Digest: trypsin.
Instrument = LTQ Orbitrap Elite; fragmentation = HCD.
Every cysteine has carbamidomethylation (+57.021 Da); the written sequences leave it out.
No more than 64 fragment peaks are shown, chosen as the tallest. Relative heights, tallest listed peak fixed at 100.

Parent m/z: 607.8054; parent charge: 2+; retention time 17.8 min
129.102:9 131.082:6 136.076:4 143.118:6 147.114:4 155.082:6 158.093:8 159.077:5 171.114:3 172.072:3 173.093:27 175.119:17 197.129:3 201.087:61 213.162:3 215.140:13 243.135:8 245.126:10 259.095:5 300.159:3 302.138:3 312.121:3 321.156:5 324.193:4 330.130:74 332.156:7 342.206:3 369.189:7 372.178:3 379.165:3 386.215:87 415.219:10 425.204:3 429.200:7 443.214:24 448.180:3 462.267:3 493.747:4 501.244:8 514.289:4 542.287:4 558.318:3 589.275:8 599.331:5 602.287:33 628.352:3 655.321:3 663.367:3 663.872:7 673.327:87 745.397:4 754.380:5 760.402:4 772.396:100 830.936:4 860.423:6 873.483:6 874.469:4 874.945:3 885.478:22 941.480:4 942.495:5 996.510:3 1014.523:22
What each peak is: 772.396: y7+; 673.327: y6+; 386.215: y3+; 330.130: b3+; 201.087: b2+; 602.287: y5+; 173.093: a2+; 443.214: b4+; 885.478: y8+; 1014.523: y9+; 175.119: y1+; 215.140: int. EI-CO; 415.219: a4+; 501.244: y4+; 158.093: y1-NH3+; 243.135: int. EI; 369.189: y3-NH3+; 143.118: int. VA-CO; 754.380: y7-H2O+; 259.095: int. EE; 542.287: b5+; 514.289: a5+; 655.321: y6-H2O+; 372.178: int. EEI; 171.114: int. VA; 996.510: y9-H2O+; 302.138: a3+; 213.162: int. IV; 312.121: b3-H2O+; 425.204: b4-H2O+
Interpretation: AEEIVATDPNR, high
Modifications: none
Elemental formula: C50H83N15O20
Calculated monoisotopic mass: 1213.5939 Da
Precursor mass error: +1.9 ppm
Bonds covered: 8 of 10
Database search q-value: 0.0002
Neutral mass: 1213.596 Da
Order not fixed by the main ion series: A1-E2, P9-N10